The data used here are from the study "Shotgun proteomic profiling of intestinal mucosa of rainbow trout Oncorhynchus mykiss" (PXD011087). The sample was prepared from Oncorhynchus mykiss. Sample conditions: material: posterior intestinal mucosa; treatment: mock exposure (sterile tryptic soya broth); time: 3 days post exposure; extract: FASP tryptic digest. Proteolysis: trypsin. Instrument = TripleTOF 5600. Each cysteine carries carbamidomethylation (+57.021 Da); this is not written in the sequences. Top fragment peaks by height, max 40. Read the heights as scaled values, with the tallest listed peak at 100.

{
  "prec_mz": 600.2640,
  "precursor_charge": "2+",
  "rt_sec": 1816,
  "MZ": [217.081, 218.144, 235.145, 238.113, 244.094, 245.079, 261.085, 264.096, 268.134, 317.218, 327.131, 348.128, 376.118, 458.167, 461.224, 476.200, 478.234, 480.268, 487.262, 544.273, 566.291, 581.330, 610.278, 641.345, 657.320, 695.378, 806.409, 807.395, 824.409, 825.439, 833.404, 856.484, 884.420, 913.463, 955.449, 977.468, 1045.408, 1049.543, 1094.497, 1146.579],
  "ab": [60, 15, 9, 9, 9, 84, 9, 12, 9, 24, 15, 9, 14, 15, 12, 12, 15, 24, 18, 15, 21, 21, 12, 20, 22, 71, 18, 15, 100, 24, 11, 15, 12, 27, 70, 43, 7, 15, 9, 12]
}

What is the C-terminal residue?
K, lysine.

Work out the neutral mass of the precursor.
With 1.00728 as the proton mass, (m/z − 1.00728) × 2 = 1198.513 Da.

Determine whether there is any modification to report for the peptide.
None.

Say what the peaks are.
317.218 y(3) +VAK
581.330 y(5) +TY
695.378 y(6) +N
824.409 y(7) +E
955.449 y(8) +M
478.234 y(8)^2+
245.079 b(2) +DE
376.118 b(3) +M
806.409 y(7)-H2O
807.395 y(7)-NH3
217.081 a(2)
348.128 a(3)
244.094 int. EN

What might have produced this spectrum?
DEMENTYVAK, 99%

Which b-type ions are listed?
b2 and b3.